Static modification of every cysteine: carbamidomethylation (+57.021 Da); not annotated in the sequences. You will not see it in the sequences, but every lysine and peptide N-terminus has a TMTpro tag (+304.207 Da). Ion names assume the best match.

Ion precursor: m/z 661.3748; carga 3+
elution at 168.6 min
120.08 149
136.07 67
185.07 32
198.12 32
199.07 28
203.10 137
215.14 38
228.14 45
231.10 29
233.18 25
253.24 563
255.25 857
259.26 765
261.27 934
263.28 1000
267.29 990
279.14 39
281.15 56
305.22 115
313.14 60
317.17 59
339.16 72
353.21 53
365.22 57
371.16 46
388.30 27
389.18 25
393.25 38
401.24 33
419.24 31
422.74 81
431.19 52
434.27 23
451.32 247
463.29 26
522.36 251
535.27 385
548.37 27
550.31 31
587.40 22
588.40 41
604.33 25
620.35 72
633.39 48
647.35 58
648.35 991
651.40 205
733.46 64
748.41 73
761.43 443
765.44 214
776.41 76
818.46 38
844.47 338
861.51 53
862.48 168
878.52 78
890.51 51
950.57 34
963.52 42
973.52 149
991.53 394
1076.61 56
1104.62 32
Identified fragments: y1 at 451.32, y2 at 522.36, y3 at 651.40, y4 at 765.44, y5 at 878.52, b2 at 535.27, b3 at 648.35, b4 at 761.43, b5 at 862.48, b6 at 991.53, y3-H2O at 633.39, y4-NH3 at 748.41, b5-H2O at 844.47, b6-H2O at 973.52, a3 at 620.35
Match: DDLITELLNEAK (probable)
Modifications: only the fixed ones | Molecular formula: C75[13C]14H150N16[15N]4O29 | Backbone bonds with an ion: 10 of 11 | Measured neutral mass: 1981.103 Da | Order not fixed by the main ion series: D1-D2

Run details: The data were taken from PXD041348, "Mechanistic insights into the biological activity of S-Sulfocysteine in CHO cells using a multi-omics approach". Sampled organism(s): Cricetulus griseus. Conditions of this sample: run type: fraction series; strain: CHO-K1 GS; material: cells; extract: tryptic peptides, high pH reversed-phase fraction; fraction: fraction 3. The digestion used trypsin. Data were collected on timsTOF Pro.